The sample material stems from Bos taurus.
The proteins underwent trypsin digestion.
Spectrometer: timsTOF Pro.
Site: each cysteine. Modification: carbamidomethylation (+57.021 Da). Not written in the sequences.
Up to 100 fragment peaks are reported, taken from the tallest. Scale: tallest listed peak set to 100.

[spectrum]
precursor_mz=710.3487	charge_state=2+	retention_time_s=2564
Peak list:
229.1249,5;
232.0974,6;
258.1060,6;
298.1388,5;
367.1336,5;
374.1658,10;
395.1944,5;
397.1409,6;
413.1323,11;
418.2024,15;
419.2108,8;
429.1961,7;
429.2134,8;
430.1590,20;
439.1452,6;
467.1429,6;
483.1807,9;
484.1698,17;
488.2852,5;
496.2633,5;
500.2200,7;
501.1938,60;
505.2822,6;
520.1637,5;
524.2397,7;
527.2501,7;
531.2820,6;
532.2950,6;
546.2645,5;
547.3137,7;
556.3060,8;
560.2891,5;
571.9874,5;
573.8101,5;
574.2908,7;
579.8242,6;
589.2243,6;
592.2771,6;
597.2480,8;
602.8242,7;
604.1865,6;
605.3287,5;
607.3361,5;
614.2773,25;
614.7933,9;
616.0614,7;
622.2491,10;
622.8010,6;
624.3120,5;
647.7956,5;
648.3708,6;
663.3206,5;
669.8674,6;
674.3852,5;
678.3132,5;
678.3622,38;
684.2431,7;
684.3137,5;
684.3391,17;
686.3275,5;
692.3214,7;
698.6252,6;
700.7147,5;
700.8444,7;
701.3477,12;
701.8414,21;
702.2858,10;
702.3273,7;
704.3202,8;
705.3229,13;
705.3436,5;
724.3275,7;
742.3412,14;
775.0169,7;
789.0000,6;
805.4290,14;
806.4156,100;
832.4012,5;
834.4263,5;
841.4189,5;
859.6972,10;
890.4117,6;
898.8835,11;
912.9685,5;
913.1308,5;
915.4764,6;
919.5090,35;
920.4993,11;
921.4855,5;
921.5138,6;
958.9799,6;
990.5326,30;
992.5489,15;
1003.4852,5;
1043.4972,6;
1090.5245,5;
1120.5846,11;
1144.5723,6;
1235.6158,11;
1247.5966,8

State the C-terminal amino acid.
Arginine (R).

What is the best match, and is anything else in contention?
1. NADEAIQFINER (confidence 0.99)

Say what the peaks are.
418.2024 y3 +NER, 531.2820 y4 +I, 678.3622 y5 +F, 806.4156 y6 +Q, 919.5090 y7 +I, 990.5326 y8 +A, 560.2891 y9^2+ +E, 430.1590 b4, 501.1938 b5 +A, 614.2773 b6 +I, 742.3412 b7 +Q, 395.1944 y6-17^2+, 413.1323 b4-17, 483.1807 b5-18, 484.1698 b5-17, 597.2480 b6-17, 724.3275 b7-18, 701.3477 precursor-18^2+, 701.8414 precursor-17^2+, 429.1961 int. DEAI

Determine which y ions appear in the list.
y3, y4, y5, y6, y7, y8 and y9.

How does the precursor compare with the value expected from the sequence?
By calculation the m/z is 710.3468, which means an error of +2.7 ppm.